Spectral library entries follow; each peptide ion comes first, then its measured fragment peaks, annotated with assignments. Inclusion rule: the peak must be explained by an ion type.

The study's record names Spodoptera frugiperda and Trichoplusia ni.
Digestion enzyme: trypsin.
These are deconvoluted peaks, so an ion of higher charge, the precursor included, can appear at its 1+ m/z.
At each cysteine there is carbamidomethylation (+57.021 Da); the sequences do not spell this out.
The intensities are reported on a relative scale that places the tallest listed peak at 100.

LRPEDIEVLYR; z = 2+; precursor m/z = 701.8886
112.087 2 immonium R-NH3
136.076 14 immonium Y
157.109 1 y1-H2O
158.092 3 y1-NH3
175.119 21 y1
185.165 2 int VL-CO
199.108 2 int PE-CO
213.160 1 int VL
227.102 2 int PE
253.166 29 b2-NH3
270.193 11 b2
321.155 5 y2-NH3
338.181 1 y2
342.129 3 int PED
434.241 1 y3-NH3
451.265 1 y3
496.291 1 b4
550.335 5 y4
584.258 1 int PEDIE
611.314 9 b5
679.377 1 y5
683.328 2 int PEDIEV
792.464 11 y6
853.440 9 b7
907.489 5 y7
952.512 6 b8
1036.535 1 y8
1037.593 1 a9
1065.593 4 b9
1133.585 32 y9
1200.666 3 a10
1228.659 2 b10
1272.658 4 y10-NH3
1289.679 1 y10
1402.768 100 precursor
ID confidence: confident, 99%

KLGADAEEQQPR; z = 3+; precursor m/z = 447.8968
112.087 6 immonium R-NH3
129.066 29 int GA
136.590 5 y2++
141.102 6 b3-H2O++
158.092 8 y1-NH3
159.077 7 int AD-CO
171.113 5 int LG
173.092 4 int AE-CO
175.119 53 y1
187.072 5 int AD
198.123 5 int QP-CO
201.087 6 int AE
226.119 23 int QP
242.186 5 b2
244.093 7 int GAD
272.172 100 y2
315.131 11 int GADA
357.177 8 int LGAD
370.245 11 b4
382.219 7 y3-H2O
383.202 12 y3-NH3
400.230 40 y3
467.260 10 b5-H2O
485.275 43 b5
510.279 6 y4-H2O
511.263 20 y4-NH3
528.290 60 y4
538.299 8 b6-H2O
556.311 46 b6
639.317 20 y5-H2O
657.333 48 y5
667.339 4 b7-H2O
685.351 27 b7
768.359 10 y6-H2O
786.381 7 y6
814.392 6 b8
ID confidence: confident, 99%

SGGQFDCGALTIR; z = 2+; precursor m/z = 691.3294
117.066 8 a2
120.081 45 immonium F
133.043 11 immonium C(cam)
145.061 38 b2
158.092 18 y1-NH3
175.119 64 y1
184.072 6 b3-H2O
202.082 26 b3
242.150 6 int GAL
243.109 17 int GGQ
288.203 18 y2
289.096 9 int CGA
313.113 7 b4-NH3
330.140 30 b4
389.251 28 y3
477.211 6 b5
502.335 22 y4
573.374 12 y5
630.394 55 y6
790.423 92 y7
905.451 100 y8
1052.519 96 y9
1162.571 10 y10-H2O
ID confidence: confident, 99%

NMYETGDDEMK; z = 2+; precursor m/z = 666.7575
129.102 18 y1-H2O
130.086 8 y1-NH3
136.076 66 immonium Y
147.113 20 y1
159.076 2 int TG
213.087 3 int ET-H2O
218.096 100 a2
229.064 16 b2-NH3
231.061 2 int DD
231.097 2 int ET
245.077 12 int DE
246.091 39 b2
265.118 14 int YE-CO
267.116 16 int MY-CO
278.153 32 y2
288.082 6 int GDD
293.113 14 int YE
295.111 3 int MY
360.103 4 int DDE
389.130 13 int TGDD
389.185 17 y3-H2O
392.127 8 b3-NH3
394.161 3 int YET
407.196 12 y3
409.154 27 b3
417.125 7 int GDDE
504.209 3 y4-H2O
522.223 23 y4
637.250 7 y5
694.270 27 y6
777.307 4 y7-H2O
795.318 53 y7
906.350 20 y8-H2O
924.360 29 y8
1069.411 5 y9-H2O
1087.424 43 y9
ID confidence: confident, 99%